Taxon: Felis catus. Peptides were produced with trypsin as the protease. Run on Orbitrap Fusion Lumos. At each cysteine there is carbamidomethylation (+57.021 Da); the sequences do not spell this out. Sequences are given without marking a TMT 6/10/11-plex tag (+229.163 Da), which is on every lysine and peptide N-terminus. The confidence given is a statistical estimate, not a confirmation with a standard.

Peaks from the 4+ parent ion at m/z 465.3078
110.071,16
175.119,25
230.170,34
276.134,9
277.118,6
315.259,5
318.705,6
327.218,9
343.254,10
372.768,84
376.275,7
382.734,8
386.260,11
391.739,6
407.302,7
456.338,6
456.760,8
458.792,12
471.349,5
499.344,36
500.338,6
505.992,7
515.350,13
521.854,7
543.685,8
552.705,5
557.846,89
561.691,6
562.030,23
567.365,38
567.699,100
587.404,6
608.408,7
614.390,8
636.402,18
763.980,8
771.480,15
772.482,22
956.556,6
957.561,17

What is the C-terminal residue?
Arginine, i.e. R.

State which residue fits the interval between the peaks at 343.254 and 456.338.
The observed gap, 113.084, agrees with the residue mass of leucine or isoleucine (L/I), 113.084.

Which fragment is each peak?
557.846 b6^2+
372.768 y4^2+
230.170 cleaved tag
175.119 y1
515.350 y2-17
458.792 y6^2+
343.254 b1
614.390 b7^2+
505.992 y9^3+
407.302 b3^2+
500.338 b5^2+
456.338 b2
471.349 int(IK)
315.259 a1

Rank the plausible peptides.
1. LIKEGDIVKR, 99%